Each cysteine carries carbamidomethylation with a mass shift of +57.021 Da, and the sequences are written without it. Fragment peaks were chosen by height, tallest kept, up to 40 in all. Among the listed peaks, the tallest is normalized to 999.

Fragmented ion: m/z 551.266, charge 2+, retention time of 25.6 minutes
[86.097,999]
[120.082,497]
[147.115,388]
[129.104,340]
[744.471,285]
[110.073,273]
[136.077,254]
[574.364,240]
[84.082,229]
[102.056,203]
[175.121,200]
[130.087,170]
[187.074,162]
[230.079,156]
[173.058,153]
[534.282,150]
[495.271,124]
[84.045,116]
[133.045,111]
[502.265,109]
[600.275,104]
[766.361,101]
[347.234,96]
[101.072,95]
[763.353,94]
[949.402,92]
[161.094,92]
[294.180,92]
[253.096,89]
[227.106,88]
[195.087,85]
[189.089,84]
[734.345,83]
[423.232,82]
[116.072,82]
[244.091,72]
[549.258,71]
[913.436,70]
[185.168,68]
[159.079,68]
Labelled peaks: immonium Q-NH3 (84.05); immonium K-NH3 (84.08); immonium L/I (86.10); immonium Q (101.07); immonium F (120.08); y1-H2O (129.10); y1-NH3 (130.09); y1 (147.12); a2 (161.09); b2 (189.09); y4-NH3 (502.27); y6 (766.36); y7 (913.44)
Ranking:
#1 STFSCIMQK (45%)
#2 something unlisted (55%)

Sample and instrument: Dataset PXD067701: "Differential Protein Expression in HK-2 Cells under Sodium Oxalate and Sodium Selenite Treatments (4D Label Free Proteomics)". Origin (species): Homo sapiens. Sample details: strain: HK-2; material: cells. The digest was prepared with trypsin. Instrument: Q Exactive (fragmentation by HCD).